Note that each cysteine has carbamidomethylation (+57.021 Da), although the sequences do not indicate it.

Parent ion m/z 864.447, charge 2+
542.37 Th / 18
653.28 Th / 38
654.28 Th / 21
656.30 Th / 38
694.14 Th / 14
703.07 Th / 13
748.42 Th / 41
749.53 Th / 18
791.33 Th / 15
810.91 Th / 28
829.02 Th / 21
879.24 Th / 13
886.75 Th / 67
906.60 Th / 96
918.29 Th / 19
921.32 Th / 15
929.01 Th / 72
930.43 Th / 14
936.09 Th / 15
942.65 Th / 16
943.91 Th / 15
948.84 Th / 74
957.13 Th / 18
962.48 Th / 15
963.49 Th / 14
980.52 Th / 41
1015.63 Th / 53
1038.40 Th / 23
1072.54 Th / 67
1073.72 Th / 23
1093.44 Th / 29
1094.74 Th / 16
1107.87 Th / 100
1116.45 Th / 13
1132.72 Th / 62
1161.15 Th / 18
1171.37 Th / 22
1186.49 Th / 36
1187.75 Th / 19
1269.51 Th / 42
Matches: {"DSPELNPNILVEQFI": 0.90}
Modified residues: none
Calculated mass: 1726.8778 Da
Bonds covered: 4 of 14
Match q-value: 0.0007
Order not fixed by the main ion series: D1-L5, P7-I9, V11-I15
Ions assigned:
| m/z | ion |
|---|---|
| 542.37 | b5 |
| 656.30 | b6 |
| 748.42 | y6 |
| 749.53 | y6 13C |
| 962.48 | b9-H2O |
| 980.52 | b9 |
| 1072.54 | y9 |
| 1073.72 | y9 13C |
| 1093.44 | b10 |
| 1186.49 | y10 |

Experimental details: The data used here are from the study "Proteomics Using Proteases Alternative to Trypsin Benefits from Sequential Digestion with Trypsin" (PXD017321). Sample source (organism): Schizosaccharomyces pombe OY26. Conditions of this sample: strain: oy26; material: whole cell lysate; extract: in-gel digest with AspN. Protease: Asp-N. Tandem mass spectra were obtained on LTQ Orbitrap Elite by means of CID fragmentation. Fragment tolerance: 0.5 m/z.